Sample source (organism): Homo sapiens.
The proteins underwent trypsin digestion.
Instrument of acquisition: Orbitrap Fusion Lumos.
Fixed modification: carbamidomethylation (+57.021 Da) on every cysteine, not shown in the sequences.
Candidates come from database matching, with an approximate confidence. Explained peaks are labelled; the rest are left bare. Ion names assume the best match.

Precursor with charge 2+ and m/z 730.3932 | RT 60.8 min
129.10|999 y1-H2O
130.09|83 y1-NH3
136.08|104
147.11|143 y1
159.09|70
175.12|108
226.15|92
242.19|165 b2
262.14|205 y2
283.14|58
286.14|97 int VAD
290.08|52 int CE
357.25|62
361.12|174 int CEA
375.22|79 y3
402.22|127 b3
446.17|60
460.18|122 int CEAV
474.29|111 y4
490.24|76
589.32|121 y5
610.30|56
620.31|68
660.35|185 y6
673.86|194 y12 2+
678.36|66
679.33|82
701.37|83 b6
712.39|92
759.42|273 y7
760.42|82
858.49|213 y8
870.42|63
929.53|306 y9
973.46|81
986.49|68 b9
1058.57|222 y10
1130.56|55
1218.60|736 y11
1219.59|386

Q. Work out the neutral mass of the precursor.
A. Applying (m/z − 1.00728) × 2 yields 1458.772 Da.

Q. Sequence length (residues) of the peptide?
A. Number of residues: 13.

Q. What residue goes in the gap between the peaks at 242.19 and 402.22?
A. Delta = 160.03; match: cysteine (C) with carbamidomethylation (residue mass 160.03).

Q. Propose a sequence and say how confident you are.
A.
  LKCEAVVADVLDK (near certain)

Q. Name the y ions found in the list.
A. y1, y2, y3, y4, y5, y6, y7, y8, y9, y10, y11 and y12.